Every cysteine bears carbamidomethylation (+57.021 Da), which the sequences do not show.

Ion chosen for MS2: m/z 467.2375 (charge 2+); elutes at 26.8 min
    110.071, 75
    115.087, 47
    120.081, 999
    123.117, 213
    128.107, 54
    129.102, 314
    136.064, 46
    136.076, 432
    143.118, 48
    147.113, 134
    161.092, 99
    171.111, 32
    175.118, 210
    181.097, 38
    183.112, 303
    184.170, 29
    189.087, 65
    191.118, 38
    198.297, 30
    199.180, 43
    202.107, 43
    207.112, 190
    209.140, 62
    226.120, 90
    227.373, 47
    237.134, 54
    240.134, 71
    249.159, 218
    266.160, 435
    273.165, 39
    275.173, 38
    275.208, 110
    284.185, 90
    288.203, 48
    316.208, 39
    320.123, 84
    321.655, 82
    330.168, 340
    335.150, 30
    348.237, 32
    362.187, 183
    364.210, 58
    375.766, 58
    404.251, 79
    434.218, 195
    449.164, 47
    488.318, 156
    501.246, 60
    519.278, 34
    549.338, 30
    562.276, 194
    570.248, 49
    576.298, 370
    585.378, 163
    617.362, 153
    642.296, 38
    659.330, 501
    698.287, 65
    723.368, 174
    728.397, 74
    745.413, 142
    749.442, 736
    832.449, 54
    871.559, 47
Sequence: (pyro)-QVFGDEKK
Match probability: 0.99
Share of listed intensity explained: 31%
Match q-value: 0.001
Precursor neutral mass: 932.460 Da
Interpreted peaks: immonium F 120.081 | y1-H2O 129.102 | y1 147.113 | a2 183.112 | y2 275.208 | internal-FGD 320.123 | y6++ 362.187 | y3 404.251 | internal-FGDE 449.164 | y4 519.278 | y5 576.298 | y6 723.368

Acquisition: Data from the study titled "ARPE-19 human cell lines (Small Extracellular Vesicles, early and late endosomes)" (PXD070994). The sample material stems from Homo sapiens. Conditions of this sample: strain: ARPE-19; material: late endosomes; genotype: wild type. The proteins were cleaved with trypsin. The data come from Q Exactive HF.